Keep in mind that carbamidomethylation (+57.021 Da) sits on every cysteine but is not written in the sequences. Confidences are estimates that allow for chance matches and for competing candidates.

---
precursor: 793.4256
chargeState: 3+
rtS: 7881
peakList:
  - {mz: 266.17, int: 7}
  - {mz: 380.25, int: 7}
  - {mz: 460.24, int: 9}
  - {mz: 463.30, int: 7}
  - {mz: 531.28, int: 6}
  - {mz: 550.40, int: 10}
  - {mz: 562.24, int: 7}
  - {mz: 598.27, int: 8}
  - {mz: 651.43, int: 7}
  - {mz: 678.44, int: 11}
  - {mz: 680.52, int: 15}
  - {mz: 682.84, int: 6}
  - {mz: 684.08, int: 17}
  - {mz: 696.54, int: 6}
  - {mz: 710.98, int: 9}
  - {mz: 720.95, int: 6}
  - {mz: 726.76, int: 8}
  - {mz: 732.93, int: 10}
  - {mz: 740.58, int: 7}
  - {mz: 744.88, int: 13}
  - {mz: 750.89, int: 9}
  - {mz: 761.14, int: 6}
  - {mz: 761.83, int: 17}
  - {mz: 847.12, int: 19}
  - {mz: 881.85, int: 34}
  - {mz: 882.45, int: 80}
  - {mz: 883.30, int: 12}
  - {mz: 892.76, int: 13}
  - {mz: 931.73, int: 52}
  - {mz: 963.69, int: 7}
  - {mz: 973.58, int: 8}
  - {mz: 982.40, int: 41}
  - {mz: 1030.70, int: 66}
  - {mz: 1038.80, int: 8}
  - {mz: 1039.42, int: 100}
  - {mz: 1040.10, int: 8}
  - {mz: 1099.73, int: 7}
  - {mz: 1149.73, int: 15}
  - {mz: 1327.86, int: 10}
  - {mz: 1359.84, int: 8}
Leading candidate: (+42.01)-STANTVAIVIYSTYGHVVKLAE
Confidence in the match: 90%
Alternative assignments: nothing close
Modifications: acetylation on the N-terminus
Theoretical neutral mass: 2377.2529 Da
Share of listed intensity explained: 42%
Backbone bonds with an ion: 9 of 21
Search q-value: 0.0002
Organism: Schizosaccharomyces pombe
Measured neutral mass: 2377.255 Da
Residues the ladder does not order: T2-A3, A7-V9, Y11-V18, K19-L20, A21-E22
Identified fragments: 460.24 [y4] | 684.08 [y12^2+] | 740.58 [y13^2+] | 881.85 [y16^2+] | 931.73 [y17^2+] | 982.40 [y18^2+] | 1039.42 [y19^2+] | 750.89 [y21^3+] | 720.95 [b20^3+] | 710.98 [y20-18^3+] | 598.27 [b6-18]

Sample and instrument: Sample organism: Schizosaccharomyces pombe OY26. Experimental condition: strain: oy26; material: whole cell lysate; extract: in-gel digest with GluC. The protease used was Glu-C. Which instrument and fragmentation? LTQ Orbitrap Elite and CID. The fragment scans are low resolution (about ±0.5 m/z).